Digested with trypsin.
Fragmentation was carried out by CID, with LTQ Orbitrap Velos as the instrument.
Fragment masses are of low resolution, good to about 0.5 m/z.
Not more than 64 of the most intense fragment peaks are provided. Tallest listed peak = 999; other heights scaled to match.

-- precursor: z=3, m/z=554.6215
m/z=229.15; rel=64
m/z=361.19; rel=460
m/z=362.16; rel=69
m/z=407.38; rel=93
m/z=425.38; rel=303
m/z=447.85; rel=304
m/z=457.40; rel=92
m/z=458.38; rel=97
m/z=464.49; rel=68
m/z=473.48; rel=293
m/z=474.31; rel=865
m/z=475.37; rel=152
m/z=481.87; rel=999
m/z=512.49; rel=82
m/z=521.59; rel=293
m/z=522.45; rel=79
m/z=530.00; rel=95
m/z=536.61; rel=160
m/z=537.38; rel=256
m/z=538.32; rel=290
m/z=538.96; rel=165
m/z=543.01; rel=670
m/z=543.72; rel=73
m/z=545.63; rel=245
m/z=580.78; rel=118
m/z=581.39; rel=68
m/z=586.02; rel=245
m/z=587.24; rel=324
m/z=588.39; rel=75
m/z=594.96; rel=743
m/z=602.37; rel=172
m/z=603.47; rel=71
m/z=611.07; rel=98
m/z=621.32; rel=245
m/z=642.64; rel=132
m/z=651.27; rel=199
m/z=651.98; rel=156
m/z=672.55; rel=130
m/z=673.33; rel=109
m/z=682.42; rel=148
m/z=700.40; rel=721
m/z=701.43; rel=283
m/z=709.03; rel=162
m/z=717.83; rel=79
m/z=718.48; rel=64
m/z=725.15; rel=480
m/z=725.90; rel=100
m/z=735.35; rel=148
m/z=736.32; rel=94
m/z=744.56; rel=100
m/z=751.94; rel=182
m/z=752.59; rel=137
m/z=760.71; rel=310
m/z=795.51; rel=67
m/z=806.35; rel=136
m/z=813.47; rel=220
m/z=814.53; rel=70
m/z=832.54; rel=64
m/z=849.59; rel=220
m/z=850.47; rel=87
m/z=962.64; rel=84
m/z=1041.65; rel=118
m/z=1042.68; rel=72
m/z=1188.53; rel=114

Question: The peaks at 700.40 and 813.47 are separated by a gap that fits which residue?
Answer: The difference is 113.07, which corresponds to leucine or isoleucine (L/I), residue mass 113.08.

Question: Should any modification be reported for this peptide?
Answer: No, there is none to report.

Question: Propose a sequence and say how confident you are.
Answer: AASDELIINNFLGER (high)

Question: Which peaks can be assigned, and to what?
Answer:
361.19,y3
362.16,y3 isotope
407.38,b8++
425.38,y7++
464.49,b9++
474.31,y4
475.37,y4 isotope
481.87,y8++
512.49,b10-H2O++
521.59,b10++
538.32,y9++
586.02,b11-H2O++ or y10-H2O++
587.24,b6
588.39,b6 isotope
594.96,b11++ or y10++
621.32,y5
682.42,b7-H2O
700.40,b7
701.43,b7 isotope
718.48,y6-NH3
735.35,y6
744.56,b14++
760.71,y13++
795.51,b8-H2O
813.47,b8
814.53,b8 isotope
849.59,y7
850.47,y7 isotope
962.64,y8
1041.65,b10
1042.68,b10 isotope
1188.53,b11

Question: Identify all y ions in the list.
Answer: y3, y4, y5, y6, y7, y8, y9 and y13.